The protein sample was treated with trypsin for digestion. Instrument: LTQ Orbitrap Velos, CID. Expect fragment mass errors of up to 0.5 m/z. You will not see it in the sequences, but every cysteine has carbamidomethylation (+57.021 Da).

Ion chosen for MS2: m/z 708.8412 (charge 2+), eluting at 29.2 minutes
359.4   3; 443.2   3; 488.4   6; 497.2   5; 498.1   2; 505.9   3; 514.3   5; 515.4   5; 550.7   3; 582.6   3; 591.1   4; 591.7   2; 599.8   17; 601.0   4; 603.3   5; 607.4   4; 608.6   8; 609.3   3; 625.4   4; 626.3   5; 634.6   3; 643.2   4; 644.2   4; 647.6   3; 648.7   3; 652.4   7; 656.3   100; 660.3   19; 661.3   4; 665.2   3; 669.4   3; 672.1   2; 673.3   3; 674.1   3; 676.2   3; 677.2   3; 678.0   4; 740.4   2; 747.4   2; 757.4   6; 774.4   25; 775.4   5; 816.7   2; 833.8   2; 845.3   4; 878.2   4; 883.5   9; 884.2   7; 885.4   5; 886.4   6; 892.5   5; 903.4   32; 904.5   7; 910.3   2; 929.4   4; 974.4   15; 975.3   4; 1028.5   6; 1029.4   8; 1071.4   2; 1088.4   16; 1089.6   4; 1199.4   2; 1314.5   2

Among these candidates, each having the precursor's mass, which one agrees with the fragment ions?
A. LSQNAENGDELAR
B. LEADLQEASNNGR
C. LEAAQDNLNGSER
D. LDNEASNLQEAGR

A fits best.

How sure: almost certain, 99%
Fragment annotation: [(488.4, "y4"), (603.3, "y5"), (660.3, "y6"), (774.4, "y7"), (903.4, "y8"), (974.4, "y9"), (1088.4, "y10"), (608.6, "y11(2+)"), (443.2, "b4"), (514.3, "b5"), (929.4, "b9"), (885.4, "y8-H2O"), (886.4, "y8-NH3"), (1071.4, "y10-NH3"), (599.8, "y11-H2O(2+)"), (497.2, "b5-NH3"), (626.3, "b6-NH3"), (498.1, "b5-NH3 iso1"), (661.3, "y6 iso1"), (775.4, "y7 iso1"), (904.5, "y8 iso1"), (975.3, "y9 iso1"), (1089.6, "y10 iso1")]